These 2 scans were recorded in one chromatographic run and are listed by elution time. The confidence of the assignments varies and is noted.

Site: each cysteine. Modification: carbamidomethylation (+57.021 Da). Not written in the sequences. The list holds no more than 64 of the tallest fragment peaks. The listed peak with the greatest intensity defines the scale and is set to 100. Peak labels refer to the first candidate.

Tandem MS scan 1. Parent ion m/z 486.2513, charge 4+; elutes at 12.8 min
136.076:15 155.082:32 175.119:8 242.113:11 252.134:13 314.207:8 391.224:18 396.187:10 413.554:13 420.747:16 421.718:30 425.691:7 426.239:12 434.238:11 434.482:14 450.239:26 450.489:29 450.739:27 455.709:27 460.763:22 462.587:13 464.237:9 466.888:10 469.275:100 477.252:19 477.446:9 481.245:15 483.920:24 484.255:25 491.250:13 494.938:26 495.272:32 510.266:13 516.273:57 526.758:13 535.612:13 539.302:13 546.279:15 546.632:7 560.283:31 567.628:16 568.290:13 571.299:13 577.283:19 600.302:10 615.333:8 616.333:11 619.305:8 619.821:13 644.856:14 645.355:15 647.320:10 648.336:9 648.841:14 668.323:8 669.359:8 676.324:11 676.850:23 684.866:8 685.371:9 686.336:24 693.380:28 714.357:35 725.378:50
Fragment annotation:
- 175.119: y1 +R
- 420.747: y8++
- 469.275: y9++ +P
- 571.299: y11++ +GM[Oxidation]
- 413.554: y12+++ +P
- 648.336: y13++ +G
- 676.850: y14++ +G
- 725.378: y15++ +P
- 483.920: y15+++
- 516.273: y16+++ +P
- 567.628: y18+++ +PG
- 450.239: y19++++ +P
- 242.113: b3 +SGP
- 396.187: b5 +PG
- 647.320: b8 +PPG
- 460.763: y9-NH3++
- 539.302: y11-CH4SO++
- 644.856: y14-CH4SO++
- 693.380: y15-CH4SO++
- 252.134: internal GPP
- 450.489: y19++++ 13C
- 450.739: y19++++ 13C2
- 484.255: y15+++ 13C
- 645.355: y14-CH4SO++ 13C
- 648.841: y13++ 13C
Match: SGPPGPPGGPGM[Oxidation]PPGGR[Dimethyl]GRGR (prob. 40%); alternatively SGPPGPPGGPGM[Oxidation]PPGGRGR[Dimethyl]GR (prob. 40%)

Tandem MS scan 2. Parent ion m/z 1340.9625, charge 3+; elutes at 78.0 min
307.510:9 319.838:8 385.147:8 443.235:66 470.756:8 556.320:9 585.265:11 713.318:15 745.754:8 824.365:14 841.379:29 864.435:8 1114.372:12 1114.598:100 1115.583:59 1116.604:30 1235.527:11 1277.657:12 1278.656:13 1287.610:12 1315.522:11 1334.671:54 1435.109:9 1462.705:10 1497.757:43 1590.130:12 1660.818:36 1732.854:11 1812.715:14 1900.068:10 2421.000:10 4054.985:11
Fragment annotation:
- 443.235: y4
- 556.320: y5 +I
- 1114.598: y10
- 1277.657: y11 +Y
- 1334.671: y12 +G
- 1497.757: y13 +Y
- 1660.818: y14 +Y
- 585.265: b8
- 713.318: b9 +Q
- 841.379: b10 +Q
- 1287.610: b14
- 1812.715: b18
- 824.365: b10-NH3
- 1278.656: y11 13C
Match: GGGAAEAAQQPSYVYSCDPYTLAYYGYPYNALIGPNR at M+3 (prob. 90%)
Molecular formula: C182H257N45O57S; Calculated monoisotopic mass: 4016.8316 Da; Bond coverage: 12 of 36; Protein match: RNA-binding protein 47 (RBM47, A0AV96); Residues: 333-369

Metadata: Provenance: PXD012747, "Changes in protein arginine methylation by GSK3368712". This sample is of Homo sapiens origin. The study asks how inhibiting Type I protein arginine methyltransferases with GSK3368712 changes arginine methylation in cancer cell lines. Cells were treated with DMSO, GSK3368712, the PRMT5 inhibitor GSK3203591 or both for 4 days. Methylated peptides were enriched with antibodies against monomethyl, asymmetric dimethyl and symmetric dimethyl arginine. Protease used: trypsin. Fragmented by HCD.